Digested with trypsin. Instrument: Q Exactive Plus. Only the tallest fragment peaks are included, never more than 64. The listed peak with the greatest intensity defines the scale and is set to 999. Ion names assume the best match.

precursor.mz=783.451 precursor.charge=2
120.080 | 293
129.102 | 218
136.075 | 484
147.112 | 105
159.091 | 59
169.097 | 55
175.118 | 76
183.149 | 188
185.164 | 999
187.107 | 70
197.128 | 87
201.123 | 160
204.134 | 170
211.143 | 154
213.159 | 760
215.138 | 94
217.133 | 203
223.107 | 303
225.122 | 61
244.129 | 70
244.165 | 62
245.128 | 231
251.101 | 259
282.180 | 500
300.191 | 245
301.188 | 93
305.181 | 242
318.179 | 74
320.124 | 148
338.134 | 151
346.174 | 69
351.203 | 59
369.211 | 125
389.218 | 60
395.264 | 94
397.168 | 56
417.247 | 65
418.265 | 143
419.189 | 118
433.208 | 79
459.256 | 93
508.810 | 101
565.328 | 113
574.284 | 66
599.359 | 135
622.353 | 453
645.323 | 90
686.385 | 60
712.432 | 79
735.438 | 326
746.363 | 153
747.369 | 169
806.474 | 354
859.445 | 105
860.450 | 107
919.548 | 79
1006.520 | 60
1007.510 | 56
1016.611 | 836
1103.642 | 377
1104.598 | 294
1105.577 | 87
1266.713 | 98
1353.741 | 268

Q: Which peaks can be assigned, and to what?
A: 147.112 -> y1 | 204.134 -> y2 | 305.181 -> y3 | 418.265 -> y4 | 565.328 -> y5 | 622.353 -> y6 | 735.438 -> y7 | 806.474 -> y8 | 1016.611 -> y10 | 508.810 -> y10(2+) | 1103.642 -> y11 | 1266.713 -> y12 | 1353.741 -> y13 | 213.159 -> b2 | 300.191 -> b3 | 129.102 -> y1-18 | 187.107 -> y2-17 | 282.180 -> b3-18 | 185.164 -> a2 | 183.149 -> internal PL-28 | 197.128 -> internal LT-18 | 201.123 -> internal LS | 211.143 -> internal PL | 215.138 -> internal LT | 223.107 -> internal SY-28 | 251.101 -> internal SY | 318.179 -> internal LGF | 320.124 -> internal SYS-18 | 338.134 -> internal SYS | 369.211 -> internal SPLA | 389.218 -> internal ALGF | 395.264 -> internal PLAL | 120.080 -> imm(F) | 136.075 -> imm(Y)

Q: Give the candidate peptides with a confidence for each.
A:
- VLSYSPLALGFLTGK (very high, 99%)
Apparently also in the isolation window: ELDGLAQTDVSLPFITADASGPK (3+, m/z 782.40): 244.165 -> y2 | 301.188 -> y3 | 459.256 -> y5 | 574.284 -> y6 | 746.363 -> y8 | 859.445 -> y9 | 1006.520 -> y10